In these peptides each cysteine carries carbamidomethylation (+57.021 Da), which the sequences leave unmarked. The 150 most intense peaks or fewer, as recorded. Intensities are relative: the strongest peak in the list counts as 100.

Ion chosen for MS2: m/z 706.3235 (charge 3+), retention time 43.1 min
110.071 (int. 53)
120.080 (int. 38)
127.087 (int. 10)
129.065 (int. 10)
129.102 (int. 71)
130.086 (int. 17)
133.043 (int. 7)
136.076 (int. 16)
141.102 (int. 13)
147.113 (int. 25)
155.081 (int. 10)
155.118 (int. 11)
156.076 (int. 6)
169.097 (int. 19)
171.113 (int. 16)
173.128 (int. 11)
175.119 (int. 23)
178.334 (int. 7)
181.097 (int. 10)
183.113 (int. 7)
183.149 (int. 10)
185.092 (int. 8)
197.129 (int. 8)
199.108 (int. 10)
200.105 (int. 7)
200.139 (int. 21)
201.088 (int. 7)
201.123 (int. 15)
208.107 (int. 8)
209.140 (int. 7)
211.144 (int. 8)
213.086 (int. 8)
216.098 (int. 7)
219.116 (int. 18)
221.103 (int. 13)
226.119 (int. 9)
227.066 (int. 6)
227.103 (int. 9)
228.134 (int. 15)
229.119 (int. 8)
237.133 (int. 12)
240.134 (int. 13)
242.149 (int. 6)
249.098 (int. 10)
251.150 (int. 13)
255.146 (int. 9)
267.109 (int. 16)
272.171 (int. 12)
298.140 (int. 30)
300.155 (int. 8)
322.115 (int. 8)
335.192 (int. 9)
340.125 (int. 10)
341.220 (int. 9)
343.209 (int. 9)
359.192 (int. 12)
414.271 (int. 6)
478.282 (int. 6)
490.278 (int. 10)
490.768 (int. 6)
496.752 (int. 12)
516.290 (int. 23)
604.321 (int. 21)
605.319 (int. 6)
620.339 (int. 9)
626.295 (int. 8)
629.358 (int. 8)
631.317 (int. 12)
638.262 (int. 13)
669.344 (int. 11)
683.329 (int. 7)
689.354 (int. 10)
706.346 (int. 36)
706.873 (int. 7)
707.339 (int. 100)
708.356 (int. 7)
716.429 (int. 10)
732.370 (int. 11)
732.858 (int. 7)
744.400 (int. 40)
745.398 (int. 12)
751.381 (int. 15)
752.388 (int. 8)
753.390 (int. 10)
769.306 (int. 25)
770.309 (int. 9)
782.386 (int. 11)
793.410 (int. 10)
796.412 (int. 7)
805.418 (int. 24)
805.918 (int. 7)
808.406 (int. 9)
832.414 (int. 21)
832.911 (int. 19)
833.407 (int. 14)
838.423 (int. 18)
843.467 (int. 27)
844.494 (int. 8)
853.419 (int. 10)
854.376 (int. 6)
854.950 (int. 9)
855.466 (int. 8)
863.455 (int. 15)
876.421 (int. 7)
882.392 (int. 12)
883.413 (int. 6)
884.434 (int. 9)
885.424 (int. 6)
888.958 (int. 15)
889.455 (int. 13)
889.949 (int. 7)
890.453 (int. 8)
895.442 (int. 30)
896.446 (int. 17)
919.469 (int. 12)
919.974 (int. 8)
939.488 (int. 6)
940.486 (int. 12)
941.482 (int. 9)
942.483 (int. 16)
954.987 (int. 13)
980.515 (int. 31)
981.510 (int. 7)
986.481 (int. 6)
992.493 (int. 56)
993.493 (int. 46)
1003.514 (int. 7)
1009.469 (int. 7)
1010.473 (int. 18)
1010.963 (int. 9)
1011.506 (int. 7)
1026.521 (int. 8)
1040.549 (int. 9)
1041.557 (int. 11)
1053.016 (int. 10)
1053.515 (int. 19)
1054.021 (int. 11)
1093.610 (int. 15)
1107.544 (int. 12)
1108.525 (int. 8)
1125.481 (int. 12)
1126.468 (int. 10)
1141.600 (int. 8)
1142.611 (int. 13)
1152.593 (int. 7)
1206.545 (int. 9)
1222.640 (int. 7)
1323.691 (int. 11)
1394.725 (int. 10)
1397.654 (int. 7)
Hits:
#1 KAYDCMLQDPGSFNFAPR: very high, 99%
PTMs: only the fixed ones | Elemental formula: C93H137N25O28S2 | Calculated mass: 2115.9506 Da | Precursor error: -0.9 ppm | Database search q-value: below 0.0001 | Source protein: Supervillin (SVIL, O95425) | Species: Homo sapiens
Fragment ions:
992.493,y9
993.493,y9 isotope
120.080,Imm-F
895.442,y8
769.306,b6
175.119,y1
604.321,y5
200.139,b2
838.423,y7
896.446,y8 isotope
136.076,Imm-Y
751.381,y6
638.262,b5
272.171,y2
237.133,y4-NH3++
882.392,b7
1125.481,b9
496.752,y9++
490.278,y4
770.309,b6 isotope
343.209,y3
255.146,y2-NH3
752.388,y6 isotope
183.113,b2-NH3
133.043,Imm-C(cam)
605.319,y5 isotope

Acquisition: Derived from Homo sapiens. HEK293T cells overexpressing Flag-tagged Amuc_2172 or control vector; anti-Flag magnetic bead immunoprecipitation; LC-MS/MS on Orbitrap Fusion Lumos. Conditions of this sample: strain: HEK293T; material: cells; genotype: control vector; treatment: control (empty vector); extract: anti-Flag immunoprecipitation. Peptides were produced with trypsin as the protease. MS instrument: Orbitrap Fusion Lumos | fragmentation: HCD.